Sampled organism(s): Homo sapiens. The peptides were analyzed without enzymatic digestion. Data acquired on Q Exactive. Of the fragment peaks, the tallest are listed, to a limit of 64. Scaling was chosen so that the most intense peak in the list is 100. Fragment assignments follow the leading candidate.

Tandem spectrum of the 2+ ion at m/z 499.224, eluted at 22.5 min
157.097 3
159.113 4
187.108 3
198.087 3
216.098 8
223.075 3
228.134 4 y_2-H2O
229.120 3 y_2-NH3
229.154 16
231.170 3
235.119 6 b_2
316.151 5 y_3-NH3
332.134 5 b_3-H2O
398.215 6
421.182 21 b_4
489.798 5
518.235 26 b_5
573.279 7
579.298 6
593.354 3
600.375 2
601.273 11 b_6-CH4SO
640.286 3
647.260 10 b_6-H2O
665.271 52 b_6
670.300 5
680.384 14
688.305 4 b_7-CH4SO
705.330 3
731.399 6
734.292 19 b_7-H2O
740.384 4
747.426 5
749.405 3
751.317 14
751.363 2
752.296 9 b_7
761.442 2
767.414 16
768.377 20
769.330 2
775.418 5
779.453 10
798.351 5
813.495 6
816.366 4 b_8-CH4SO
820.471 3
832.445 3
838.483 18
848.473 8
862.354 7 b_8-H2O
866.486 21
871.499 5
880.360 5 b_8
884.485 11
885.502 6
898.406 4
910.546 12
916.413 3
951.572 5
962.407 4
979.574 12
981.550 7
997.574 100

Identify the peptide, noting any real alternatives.
#1 HPDAPM(ox)SQV (0.99)

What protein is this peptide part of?
Mortality factor 4-like protein 1 (MORF4L1, Q9UBU8), residues 288 to 296; it is shared, with other genes numbering 1.

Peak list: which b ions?
b2, b4, b5, b6, b7 and b8.